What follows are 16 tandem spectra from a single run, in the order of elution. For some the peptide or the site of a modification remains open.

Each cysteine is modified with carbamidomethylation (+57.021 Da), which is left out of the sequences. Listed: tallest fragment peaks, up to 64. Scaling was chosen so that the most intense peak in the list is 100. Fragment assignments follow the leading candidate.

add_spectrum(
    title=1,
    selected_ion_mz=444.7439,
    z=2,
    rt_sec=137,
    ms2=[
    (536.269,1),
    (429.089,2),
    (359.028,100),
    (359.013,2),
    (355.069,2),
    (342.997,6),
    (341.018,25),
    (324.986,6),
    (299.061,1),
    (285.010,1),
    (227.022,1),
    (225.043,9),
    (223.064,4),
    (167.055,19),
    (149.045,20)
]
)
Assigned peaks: y4 (536.27)
Best match: VGPVSHHR
Match probability: 0.60
Competing matches: another sequence or form (prob. 0.40)
Precursor neutral mass: 887.473 Da

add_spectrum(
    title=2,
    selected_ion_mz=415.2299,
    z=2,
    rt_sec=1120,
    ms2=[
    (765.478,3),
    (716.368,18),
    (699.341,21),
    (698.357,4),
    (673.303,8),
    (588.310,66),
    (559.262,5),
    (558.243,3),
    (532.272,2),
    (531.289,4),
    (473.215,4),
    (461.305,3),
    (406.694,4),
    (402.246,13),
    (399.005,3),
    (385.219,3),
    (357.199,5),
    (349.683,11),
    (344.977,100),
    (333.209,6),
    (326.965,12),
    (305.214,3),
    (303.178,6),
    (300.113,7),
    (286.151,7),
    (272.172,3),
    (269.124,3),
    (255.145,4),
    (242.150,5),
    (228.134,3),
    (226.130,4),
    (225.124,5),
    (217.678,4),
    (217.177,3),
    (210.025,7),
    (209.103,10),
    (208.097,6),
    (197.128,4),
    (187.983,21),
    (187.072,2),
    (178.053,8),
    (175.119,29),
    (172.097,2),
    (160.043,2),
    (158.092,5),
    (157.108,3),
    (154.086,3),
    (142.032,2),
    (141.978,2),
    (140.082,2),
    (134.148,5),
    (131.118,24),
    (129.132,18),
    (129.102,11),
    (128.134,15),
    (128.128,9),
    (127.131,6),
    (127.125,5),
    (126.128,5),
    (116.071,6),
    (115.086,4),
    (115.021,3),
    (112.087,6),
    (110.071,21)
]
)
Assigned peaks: y1 +R (175.12), y2 +Q (303.18), y3 +V (402.25), y4 +E (531.29), y5 +G (588.31), y6 +Q (716.37), b2 +LQ (242.15), y1-H2O (157.11), y1-NH3 (158.09), y2-NH3 (286.15), y3-NH3 (385.22), y6-H2O (698.36), y6-NH3 (699.34), y6-H2O++ (349.68), b2-NH3 (225.12), immonium R-NH3 (112.09)
Best match: LQGEVQR
Match probability: 0.98
Competing matches: n/a
Chemical formula: C34H60N12O12 | Precursor neutral mass: 828.445 Da | Residues the ladder does not order: none

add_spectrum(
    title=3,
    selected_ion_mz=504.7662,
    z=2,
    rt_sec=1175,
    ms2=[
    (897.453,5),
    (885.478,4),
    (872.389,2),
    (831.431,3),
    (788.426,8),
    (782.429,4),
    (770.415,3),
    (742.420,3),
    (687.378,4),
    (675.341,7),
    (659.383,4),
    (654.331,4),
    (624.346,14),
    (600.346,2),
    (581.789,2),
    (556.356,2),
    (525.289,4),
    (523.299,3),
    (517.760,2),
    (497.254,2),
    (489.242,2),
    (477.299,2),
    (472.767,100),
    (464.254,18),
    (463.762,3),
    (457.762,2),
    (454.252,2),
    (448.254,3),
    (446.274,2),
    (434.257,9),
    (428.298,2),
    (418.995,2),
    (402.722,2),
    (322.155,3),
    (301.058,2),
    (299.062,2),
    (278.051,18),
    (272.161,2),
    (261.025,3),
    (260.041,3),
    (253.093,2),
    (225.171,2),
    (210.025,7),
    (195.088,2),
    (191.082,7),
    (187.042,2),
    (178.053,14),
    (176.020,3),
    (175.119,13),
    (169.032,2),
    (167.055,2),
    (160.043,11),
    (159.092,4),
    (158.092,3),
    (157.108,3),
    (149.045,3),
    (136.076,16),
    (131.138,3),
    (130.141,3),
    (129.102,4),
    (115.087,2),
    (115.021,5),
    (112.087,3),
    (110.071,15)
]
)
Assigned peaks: y1 +R (175.12), y2 +M[Oxidation] (322.16), b6 (600.35), b7 +S (687.38), y1-H2O (157.11), y1-NH3 (158.09), y5-CH4SO (489.24), y7-CH4SO (675.34), y8-CH4SO (788.43), b8-CH4SO (770.42), a7 (659.38), prec-CH4SO++ (472.77), immonium R-NH3 (112.09)
Best match: RLSVGSSM[Oxidation]R
Match probability: 0.90
Competing matches: n/a
Chemical formula: C39H73N15O14S | Precursor neutral mass: 1007.518 Da | Residues the ladder does not order: R1-S6
Probable co-eluting peptide: YWAGHDKEAAAHR (3+, m/z 504.58): y4 (454.25), y5 (525.29), y6 (654.33), y7 (782.43), y8 (897.45)

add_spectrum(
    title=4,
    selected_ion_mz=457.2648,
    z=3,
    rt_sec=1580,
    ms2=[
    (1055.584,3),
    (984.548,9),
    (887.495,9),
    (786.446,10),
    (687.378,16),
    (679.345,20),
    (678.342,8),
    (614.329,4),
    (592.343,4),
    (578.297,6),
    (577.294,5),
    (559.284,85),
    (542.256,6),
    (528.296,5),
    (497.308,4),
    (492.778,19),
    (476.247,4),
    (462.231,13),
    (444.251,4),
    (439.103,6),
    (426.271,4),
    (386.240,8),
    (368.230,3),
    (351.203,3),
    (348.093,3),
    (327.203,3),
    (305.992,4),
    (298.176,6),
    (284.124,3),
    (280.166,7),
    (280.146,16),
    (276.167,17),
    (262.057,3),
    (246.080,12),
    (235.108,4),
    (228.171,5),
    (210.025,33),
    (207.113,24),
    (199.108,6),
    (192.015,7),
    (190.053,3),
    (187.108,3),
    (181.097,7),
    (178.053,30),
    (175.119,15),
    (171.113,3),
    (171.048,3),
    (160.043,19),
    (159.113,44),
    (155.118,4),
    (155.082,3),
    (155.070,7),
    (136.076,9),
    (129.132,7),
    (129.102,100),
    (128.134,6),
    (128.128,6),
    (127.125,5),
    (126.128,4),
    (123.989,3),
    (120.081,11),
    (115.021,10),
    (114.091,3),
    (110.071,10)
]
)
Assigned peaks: y1 +R (175.12), y2 +T (276.17), y4 +GE (462.23), y5 +P (559.28), y5++ (280.15), y6 +K (687.38), y7 +V (786.45), y8 +T (887.50), y8++ (444.25), y9 +P (984.55), y9++ (492.78), y10 +A (1055.58), y10++ (528.30), y11++ +K (592.34), b2 +SV (187.11), b4 +KA (386.24), y5-NH3 (542.26), b3-NH3 (298.18), b4-H2O (368.23), a2 (159.11), internal PG (155.08), internal PT-CO (171.11), internal PT-H2O (181.10), internal PT (199.11), internal VK (228.17), internal PGE (284.12), internal PTVK (426.27)
Best match: SVKAPTVKPGETR
Match probability: 0.99
Competing matches: n/a
Chemical formula: C59H104N18O19 | Precursor neutral mass: 1368.773 Da | Residues the ladder does not order: S1-V2, G10-E11

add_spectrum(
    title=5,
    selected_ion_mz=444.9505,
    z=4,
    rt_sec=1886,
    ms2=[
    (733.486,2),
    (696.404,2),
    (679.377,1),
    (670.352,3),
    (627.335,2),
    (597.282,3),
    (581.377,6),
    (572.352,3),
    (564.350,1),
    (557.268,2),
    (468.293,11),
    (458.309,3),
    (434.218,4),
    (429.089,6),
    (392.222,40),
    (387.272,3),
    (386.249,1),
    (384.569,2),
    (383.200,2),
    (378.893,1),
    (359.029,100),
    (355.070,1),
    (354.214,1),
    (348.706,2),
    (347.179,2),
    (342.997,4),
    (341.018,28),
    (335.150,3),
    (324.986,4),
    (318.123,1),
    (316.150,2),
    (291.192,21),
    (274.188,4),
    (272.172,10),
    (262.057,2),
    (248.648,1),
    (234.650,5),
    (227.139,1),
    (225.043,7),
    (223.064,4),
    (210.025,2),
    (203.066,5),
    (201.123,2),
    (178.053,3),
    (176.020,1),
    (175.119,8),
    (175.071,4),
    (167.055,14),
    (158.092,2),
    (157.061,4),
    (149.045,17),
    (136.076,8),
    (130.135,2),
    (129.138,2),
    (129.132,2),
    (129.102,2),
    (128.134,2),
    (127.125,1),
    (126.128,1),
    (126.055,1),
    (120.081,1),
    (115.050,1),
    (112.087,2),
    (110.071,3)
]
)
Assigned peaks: y1 +R (175.12), y2 +C (335.15), y3 +V (434.22), y4 +Y (597.28), y1-NH3 (158.09), y2-NH3 (318.12), immonium H (110.07), immonium R-NH3 (112.09), immonium Y (136.08)
Best match: LHHM[Oxidation]SVADSGEYVCR
Match probability: 0.90
Competing matches: n/a
Chemical formula: C73H113N23O25S2 | Precursor neutral mass: 1775.773 Da | Residues the ladder does not order: L1-E11

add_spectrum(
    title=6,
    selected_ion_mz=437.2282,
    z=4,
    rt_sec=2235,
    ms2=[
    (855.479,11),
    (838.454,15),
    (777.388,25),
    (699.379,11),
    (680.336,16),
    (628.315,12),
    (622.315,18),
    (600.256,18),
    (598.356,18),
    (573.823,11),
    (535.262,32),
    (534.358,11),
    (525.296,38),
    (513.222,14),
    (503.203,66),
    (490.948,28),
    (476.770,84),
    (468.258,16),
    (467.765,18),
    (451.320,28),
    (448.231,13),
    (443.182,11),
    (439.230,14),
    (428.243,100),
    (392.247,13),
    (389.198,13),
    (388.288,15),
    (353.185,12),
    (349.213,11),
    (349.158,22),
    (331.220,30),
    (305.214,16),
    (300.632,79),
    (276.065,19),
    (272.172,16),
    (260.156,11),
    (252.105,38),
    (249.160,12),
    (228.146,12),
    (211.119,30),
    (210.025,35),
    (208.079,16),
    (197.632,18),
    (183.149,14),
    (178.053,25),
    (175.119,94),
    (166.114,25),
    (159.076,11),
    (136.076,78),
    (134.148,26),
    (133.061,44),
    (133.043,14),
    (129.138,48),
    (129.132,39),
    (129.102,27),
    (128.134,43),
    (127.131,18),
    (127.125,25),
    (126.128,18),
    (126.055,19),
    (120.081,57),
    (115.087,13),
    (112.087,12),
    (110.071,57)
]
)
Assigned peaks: y1 +R (175.12), y2 +R (331.22), y2++ (166.11), y7 (855.48), y7++ (428.24), y8++ +P (476.77), y9++ +P (525.30), y10++ +P (573.82), y13+++ +ARP (490.95), b2 +DC (276.07), b4 +AR (503.20), b4++ (252.11), b5 +P (600.26), b5++ (300.63), b6++ +P (349.16), y5-NH3 (628.32), y7-NH3 (838.45), y8-H2O++ (467.77), y8-NH3++ (468.26), b14-H2O++ (777.39), internal AR (228.15), immonium R-NH3 (112.09), immonium C(cam) (133.04)
Best match: DCARPPPPPLQADRR
Match probability: 0.99
Competing matches: n/a
Chemical formula: C73H120N26O22S | Precursor neutral mass: 1744.884 Da | Residues the ladder does not order: D1-C2, A3-R4, P9-D13

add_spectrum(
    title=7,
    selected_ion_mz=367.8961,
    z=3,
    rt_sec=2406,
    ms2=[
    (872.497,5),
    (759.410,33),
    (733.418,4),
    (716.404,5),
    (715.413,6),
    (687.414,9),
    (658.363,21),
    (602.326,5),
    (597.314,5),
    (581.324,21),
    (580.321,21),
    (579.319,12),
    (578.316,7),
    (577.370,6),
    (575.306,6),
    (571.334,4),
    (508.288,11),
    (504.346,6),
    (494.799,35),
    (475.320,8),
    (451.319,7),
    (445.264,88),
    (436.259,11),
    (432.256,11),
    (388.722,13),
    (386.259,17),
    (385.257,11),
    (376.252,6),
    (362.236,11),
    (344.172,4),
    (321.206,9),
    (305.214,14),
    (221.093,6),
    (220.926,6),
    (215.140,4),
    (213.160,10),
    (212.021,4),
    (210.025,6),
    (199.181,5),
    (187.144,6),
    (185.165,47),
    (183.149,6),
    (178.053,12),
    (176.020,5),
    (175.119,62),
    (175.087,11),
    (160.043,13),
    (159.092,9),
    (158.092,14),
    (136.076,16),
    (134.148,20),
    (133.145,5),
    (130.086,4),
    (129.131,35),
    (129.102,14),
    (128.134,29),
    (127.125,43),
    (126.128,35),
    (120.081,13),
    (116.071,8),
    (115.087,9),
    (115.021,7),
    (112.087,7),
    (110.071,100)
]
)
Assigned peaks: y1 +R (175.12), y4 +SGI (432.26), y7++ +TSR (388.72), y8++ +L (445.26), y9++ +V (494.80), b2 +LV (213.16), y1-NH3 (158.09), y5-NH3 (571.33), y6-NH3 (658.36), y7-NH3 (759.41), y8-NH3 (872.50), y8-H2O++ (436.26), a2 (185.17), immonium R-NH3 (112.09)
Best match: LVLTSRSGIR
Match probability: 0.95
Competing matches: n/a
Chemical formula: C47H88N16O14 | Precursor neutral mass: 1100.666 Da | Residues the ladder does not order: T4-R6, S7-I9

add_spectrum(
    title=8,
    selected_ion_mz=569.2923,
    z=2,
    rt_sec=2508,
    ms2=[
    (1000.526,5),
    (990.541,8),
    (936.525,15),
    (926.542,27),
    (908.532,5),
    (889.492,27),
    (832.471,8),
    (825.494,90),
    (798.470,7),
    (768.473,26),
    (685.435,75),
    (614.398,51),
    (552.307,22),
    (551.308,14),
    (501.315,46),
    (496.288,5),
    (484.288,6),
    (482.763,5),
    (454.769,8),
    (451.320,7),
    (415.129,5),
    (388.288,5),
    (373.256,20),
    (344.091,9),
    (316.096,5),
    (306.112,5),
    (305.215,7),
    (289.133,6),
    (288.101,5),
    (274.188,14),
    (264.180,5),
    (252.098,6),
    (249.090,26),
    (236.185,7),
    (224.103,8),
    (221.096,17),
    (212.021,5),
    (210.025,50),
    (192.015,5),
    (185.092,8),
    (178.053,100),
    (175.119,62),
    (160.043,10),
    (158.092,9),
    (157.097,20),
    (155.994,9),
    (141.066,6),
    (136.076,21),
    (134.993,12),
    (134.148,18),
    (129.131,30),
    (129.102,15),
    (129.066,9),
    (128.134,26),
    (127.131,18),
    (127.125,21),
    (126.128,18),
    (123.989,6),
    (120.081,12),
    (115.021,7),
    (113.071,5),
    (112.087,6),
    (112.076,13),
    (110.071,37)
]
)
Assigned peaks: y1 +R (175.12), y2 +V (274.19), y3 +V (373.26), y4 +Q (501.32), y5 +L (614.40), y6 +A (685.44), y7 +M[Oxidation] (832.47), y8 +G (889.49), y9 +T (990.54), b2 +M[Oxidation]T (249.09), b3 +G (306.11), y1-NH3 (158.09), y4-NH3 (484.29), y7-CH4SO (768.47), y8-CH4SO (825.49), y9-CH4SO (926.54), b2-CH4SO (185.09), b3-H2O (288.10), a2 (221.10), immonium R-NH3 (112.09)
Best match: M[Oxidation]TGM[Oxidation]ALQVVR
Match probability: 0.99
Competing matches: n/a
Chemical formula: C46H84N14O15S2 | Precursor neutral mass: 1136.570 Da | Residues the ladder does not order: none

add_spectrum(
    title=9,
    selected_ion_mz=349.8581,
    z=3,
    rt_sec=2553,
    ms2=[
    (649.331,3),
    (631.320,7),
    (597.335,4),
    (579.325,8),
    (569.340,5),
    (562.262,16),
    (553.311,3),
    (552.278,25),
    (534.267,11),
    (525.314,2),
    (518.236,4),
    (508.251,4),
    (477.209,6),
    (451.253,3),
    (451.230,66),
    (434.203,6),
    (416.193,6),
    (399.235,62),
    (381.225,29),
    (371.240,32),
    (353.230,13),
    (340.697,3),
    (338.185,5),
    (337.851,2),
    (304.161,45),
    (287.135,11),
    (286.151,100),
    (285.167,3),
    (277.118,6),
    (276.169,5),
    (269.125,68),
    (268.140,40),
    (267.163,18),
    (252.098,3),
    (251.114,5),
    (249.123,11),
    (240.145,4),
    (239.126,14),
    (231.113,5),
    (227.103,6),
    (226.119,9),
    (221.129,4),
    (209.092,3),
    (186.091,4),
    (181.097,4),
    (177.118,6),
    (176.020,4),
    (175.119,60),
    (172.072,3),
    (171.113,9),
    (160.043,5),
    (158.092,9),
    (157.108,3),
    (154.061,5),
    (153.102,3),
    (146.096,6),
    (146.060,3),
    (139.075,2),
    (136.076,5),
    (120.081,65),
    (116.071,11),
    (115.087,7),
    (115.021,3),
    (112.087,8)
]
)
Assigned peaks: y1 +R (175.12), y2 +E (304.16), y3 +F (451.23), y3++ (226.12), y4 +T (552.28), y5 +P (649.33), b2 +ER (286.15), b3 +I (399.24), b5 +PT (597.34), y1-H2O (157.11), y1-NH3 (158.09), y2-NH3 (287.14), y3-NH3 (434.20), y4-H2O (534.27), y5-H2O (631.32), b2-H2O (268.14), b2-NH3 (269.13), b3-H2O (381.23), b5-H2O (579.33), a3 (371.24), a5 (569.34), internal TF-CO (221.13), internal TF-H2O (231.11), internal TF (249.12), internal FE (277.12), immonium R-NH3 (112.09), immonium F (120.08)
Best match: ERIPTFER
Match probability: 0.99
Competing matches: n/a
Chemical formula: C46H74N14O14 | Precursor neutral mass: 1046.552 Da | Residues the ladder does not order: E1-R2

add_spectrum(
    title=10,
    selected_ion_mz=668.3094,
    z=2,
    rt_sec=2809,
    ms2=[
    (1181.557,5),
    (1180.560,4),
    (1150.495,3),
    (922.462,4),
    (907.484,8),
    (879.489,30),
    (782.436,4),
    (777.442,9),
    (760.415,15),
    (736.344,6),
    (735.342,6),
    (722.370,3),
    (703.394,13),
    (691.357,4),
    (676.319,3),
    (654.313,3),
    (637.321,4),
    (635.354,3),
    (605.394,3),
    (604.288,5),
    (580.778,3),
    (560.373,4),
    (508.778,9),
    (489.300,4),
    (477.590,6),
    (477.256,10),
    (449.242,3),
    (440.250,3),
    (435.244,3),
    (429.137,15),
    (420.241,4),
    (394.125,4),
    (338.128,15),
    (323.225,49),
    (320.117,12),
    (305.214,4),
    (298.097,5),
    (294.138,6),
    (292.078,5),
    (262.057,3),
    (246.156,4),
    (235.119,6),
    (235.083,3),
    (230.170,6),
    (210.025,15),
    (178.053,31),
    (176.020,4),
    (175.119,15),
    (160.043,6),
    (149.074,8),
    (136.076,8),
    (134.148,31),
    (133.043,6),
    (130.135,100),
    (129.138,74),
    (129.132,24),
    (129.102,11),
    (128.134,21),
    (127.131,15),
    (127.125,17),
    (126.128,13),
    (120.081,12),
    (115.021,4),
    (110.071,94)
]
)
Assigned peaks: -
Best match: no peptide assigned
Precursor neutral mass: 1334.604 Da

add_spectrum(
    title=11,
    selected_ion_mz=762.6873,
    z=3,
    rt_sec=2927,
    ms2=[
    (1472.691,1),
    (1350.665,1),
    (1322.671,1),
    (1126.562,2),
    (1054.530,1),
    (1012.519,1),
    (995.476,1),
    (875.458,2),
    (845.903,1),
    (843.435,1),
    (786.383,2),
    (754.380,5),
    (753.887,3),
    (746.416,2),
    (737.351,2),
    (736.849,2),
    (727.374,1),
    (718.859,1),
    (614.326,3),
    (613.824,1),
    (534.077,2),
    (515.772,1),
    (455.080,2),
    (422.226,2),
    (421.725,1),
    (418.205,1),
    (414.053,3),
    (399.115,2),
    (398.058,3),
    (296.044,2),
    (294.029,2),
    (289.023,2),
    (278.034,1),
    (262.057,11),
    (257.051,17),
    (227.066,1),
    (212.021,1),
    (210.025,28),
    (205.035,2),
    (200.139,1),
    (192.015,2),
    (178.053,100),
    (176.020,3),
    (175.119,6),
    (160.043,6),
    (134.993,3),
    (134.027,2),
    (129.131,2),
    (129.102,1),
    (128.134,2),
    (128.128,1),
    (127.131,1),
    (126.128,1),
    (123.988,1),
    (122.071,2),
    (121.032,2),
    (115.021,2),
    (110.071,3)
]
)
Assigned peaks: y1 +R (175.12), y4 +GAD (418.21), y7 +SLK (746.42), y8 +E (875.46), y9 +H (1012.52), y10 +N (1126.56), y13 +CSV (1472.69), y13++ (736.85), y14++ +V (786.38), b2-H2O (227.07), b4-H2O (399.12), immonium H (110.07), y13++ M+1 (737.35)
Best match: EDDGANIVCSVNHESLKGADR
Match probability: 0.90
Competing matches: n/a
Chemical formula: C91H148N30O37S | Precursor neutral mass: 2285.040 Da | Residues the ladder does not order: E1-I7, C9-V11, S15-K17, G18-D20

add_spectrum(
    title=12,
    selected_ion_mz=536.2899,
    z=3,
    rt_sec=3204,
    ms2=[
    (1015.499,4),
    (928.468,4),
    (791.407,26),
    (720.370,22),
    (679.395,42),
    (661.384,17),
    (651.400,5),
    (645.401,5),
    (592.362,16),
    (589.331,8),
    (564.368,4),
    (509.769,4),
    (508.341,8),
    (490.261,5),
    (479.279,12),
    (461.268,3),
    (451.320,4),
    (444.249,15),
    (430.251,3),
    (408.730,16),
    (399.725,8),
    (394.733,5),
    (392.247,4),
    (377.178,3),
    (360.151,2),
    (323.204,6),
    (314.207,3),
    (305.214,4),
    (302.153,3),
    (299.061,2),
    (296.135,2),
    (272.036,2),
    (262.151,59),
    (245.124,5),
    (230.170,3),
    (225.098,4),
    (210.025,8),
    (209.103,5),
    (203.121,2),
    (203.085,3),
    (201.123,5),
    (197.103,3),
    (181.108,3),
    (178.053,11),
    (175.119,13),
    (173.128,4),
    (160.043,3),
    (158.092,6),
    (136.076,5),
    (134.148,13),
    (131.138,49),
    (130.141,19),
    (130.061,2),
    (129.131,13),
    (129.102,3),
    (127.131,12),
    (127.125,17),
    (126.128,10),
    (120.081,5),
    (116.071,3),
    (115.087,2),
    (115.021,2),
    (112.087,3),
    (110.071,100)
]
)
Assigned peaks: -
Best match: unidentified
Precursor neutral mass: 1605.848 Da

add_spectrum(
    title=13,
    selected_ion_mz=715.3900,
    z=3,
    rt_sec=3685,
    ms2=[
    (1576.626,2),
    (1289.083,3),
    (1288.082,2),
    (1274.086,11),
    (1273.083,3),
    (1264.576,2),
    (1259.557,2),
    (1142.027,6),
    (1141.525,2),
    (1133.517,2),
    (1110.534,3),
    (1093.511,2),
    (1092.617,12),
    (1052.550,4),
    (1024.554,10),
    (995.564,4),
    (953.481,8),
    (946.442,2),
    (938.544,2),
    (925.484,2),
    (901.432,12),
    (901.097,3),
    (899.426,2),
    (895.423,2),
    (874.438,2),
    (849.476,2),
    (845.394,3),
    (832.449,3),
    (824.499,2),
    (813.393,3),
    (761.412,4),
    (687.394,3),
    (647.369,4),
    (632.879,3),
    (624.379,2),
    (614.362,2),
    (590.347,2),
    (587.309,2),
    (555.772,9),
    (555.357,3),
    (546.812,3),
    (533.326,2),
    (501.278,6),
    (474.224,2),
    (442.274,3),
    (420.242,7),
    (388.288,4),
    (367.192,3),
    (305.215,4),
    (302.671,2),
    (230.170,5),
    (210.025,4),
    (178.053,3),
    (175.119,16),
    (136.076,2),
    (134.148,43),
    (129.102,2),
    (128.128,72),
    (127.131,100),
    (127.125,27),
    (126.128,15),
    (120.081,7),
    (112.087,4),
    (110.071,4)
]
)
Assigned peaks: y1 +R (175.12), y5 (501.28), y6 +L (614.36), y8 +PL (824.50), y10 +GG (938.54), y11 +G (995.56), y12 +P (1092.62), y12++ (546.81), b11 (953.48), b12 +V (1052.55), b6-H2O (590.35), b7-H2O (647.37), a11 (925.48), a12 (1024.55), immonium R-NH3 (112.09)
Best match: RLSPPGGSGSGVPGGGPLLPTAGR
Match probability: 0.90
Competing matches: n/a
Chemical formula: C92H154N30O29 | Precursor neutral mass: 2143.148 Da | Residues the ladder does not order: R1-G11, P17-L18, P20-G23

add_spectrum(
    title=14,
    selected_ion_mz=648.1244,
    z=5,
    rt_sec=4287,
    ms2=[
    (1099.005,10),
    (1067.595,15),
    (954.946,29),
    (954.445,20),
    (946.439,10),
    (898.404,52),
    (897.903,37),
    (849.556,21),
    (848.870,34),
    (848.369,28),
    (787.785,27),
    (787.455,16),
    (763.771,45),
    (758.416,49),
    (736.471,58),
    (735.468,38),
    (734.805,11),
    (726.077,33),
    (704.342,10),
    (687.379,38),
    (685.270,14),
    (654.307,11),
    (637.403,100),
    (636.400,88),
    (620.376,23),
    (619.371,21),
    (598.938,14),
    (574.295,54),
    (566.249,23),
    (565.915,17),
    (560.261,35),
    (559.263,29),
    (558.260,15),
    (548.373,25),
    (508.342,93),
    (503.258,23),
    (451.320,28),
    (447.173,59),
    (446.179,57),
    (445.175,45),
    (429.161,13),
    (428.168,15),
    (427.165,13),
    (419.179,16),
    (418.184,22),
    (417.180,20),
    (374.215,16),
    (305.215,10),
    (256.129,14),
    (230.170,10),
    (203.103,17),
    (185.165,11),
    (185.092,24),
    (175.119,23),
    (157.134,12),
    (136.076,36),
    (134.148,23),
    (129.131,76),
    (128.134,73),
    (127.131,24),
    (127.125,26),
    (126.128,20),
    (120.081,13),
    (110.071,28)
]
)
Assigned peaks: y1 +R (175.12), y3 +AQ (374.22), y4 +E (503.26), y5 +A (574.30), y6 +L (687.38), y7 +A (758.42), b13++ (685.27), b14++ +V (734.81), b16++ +LN (848.37), b16+++ (565.92), b17++ +V (897.90), b17+++ (598.94), b18++ +I (954.45), immonium H (110.07), b16+++ M+1 (566.25), b16++ M+1 (848.87), b17++ M+1 (898.40), b18++ M+1 (954.95)
Best match: ADSDPHGPHTCGHVLNVIIGSNSLALAEAQR
Match probability: 0.90
Competing matches: n/a
Chemical formula: C136H218N44O46S | Precursor neutral mass: 3235.586 Da | Residues the ladder does not order: A1-H13, L15-N16, I19-L24, A29-Q30

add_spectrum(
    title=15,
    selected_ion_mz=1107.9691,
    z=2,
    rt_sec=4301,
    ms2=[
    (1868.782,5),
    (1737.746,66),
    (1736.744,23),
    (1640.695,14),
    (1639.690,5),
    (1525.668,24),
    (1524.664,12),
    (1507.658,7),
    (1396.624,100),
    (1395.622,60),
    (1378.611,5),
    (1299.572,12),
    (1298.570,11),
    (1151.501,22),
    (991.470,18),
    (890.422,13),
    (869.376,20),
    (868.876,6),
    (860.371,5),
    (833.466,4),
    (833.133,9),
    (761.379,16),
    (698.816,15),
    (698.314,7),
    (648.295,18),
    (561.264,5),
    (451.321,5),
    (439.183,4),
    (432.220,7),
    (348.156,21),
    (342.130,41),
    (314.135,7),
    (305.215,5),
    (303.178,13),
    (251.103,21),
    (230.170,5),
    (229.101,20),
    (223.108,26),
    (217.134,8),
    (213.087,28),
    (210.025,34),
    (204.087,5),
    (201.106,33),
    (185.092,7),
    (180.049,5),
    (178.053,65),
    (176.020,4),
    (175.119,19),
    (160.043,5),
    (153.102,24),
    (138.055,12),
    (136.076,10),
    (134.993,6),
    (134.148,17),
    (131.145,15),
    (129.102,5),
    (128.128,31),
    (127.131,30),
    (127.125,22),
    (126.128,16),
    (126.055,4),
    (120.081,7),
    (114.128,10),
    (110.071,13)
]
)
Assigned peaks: y1 +R (175.12), y2 +Q (303.18), y3 +E (432.22), y4 +E (561.26), y5 +S (648.30), y6 +L (761.38), y7 +E (890.42), y8 +T (991.47), y9 +C (1151.50), y10 +F (1298.57), y11 +P (1395.62), y11++ (698.31), y12 +E (1524.66), y13 +D (1639.69), y14 +P (1736.74), y14++ (868.88), b2 +SY (251.10), b3 +P (348.16), a2 (223.11), internal PDE (342.13), internal PDEP (439.18), immonium F (120.08), immonium Y (136.08), y10 M+1 (1299.57), y11 M+1 (1396.62)
Best match: SYPMPDEPFCTELSEEQR
Match probability: 0.99
Competing matches: n/a
Chemical formula: C94H139N23O35S2 | Precursor neutral mass: 2213.924 Da | Residues the ladder does not order: S1-Y2

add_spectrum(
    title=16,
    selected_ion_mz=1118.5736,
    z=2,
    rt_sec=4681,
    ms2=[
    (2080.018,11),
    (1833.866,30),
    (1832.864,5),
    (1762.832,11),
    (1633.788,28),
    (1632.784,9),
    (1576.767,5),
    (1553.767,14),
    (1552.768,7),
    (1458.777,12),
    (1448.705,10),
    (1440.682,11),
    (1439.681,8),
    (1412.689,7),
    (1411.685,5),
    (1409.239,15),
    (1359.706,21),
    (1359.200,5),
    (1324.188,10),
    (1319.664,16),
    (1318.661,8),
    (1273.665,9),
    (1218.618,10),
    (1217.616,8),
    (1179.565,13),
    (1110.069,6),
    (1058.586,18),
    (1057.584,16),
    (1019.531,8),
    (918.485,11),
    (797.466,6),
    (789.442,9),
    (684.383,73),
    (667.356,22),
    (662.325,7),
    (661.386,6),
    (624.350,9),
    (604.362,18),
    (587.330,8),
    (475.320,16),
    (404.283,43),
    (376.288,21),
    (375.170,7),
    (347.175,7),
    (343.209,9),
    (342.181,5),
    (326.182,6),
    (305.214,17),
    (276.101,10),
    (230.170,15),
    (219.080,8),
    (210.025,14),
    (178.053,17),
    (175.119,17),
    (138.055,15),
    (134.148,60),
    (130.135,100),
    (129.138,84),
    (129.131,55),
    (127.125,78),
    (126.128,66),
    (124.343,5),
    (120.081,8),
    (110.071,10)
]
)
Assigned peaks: -
Best match: unidentified
Precursor neutral mass: 2235.133 Da

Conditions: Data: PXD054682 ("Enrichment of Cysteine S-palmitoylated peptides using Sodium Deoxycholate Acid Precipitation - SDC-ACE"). The study covers Acyrthosiphon pisum and Mus musculus. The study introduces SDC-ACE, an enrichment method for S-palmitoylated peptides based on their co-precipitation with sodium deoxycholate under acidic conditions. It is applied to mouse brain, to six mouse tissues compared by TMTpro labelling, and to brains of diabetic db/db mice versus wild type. The sample: material: tissue membrane protein fraction (pooled TMT mix of six tissues); tmt channels: kidney, heart, brain, liver, brown adipose tissue, white adipose tissue (2 replicates each), tissue mixture; extract: SDC-ACE enriched de-palmitoylated peptides; method: TMTpro labelling, high pH RP fractionation, Orbitrap Exploris 480, HCD; fraction: high pH fraction 03. The protease used was trypsin. Acquired with HCD fragmentation.